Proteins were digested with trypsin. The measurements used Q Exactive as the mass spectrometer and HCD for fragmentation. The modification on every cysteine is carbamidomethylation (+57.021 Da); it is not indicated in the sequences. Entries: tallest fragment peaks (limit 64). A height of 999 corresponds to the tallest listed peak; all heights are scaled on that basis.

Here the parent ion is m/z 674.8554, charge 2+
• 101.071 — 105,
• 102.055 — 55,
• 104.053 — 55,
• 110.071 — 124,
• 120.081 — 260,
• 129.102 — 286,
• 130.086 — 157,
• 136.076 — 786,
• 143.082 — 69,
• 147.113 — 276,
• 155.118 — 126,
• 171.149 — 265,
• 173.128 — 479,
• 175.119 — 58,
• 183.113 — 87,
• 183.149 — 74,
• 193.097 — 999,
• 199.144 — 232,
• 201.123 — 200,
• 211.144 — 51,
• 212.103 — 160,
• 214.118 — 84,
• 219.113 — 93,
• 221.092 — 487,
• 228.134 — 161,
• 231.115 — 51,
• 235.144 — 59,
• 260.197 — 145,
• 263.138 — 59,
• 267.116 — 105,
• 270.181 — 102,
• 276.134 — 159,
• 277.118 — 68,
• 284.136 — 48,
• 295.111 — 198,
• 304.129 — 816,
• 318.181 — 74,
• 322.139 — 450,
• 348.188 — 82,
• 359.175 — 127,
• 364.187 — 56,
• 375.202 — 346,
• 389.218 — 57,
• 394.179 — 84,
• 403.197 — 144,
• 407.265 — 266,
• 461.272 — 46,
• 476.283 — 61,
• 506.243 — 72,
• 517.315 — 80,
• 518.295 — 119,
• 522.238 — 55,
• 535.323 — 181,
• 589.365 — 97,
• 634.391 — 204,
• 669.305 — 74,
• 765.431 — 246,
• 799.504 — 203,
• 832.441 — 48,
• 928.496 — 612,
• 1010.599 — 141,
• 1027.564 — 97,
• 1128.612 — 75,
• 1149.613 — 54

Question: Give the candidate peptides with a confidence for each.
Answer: GYTVYMVQFLK
Conf.: almost certain, 99%

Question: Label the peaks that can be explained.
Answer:
101.071	Q immonium
104.053	M immonium
120.081	F immonium
129.102	y1-H2O
130.086	y1-NH3
136.076	Y immonium
147.113	y1
173.128	internal TV-CO
183.113	internal TV-H2O
193.097	a2
201.123	internal TV
221.092	b2
228.134	internal VQ
231.115	internal MV
235.144	internal VY-CO
260.197	y2
263.138	internal VY
267.116	internal YM-CO
276.134	internal QF
295.111	internal YM
304.129	b3-H2O
322.139	b3
359.175	internal MVQ
364.187	internal YTV
375.202	internal VQF
389.218	internal QFL
394.179	internal VYM
403.197	b4-H2O
407.265	y3
506.243	internal MVQF
517.315	y4-H2O
518.295	y4-NH3
522.238	internal YMVQ
535.323	y4
634.391	y5
765.431	y6
928.496	y7
1027.564	y8
1128.612	y9

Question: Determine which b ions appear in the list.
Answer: b2 and b3.

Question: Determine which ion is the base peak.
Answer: The ion a2 accounts for m/z 193.097: the first 2 residues (GY), charge 1+, minus CO.

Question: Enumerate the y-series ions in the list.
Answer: y1, y2, y3, y4, y5, y6, y7, y8 and y9.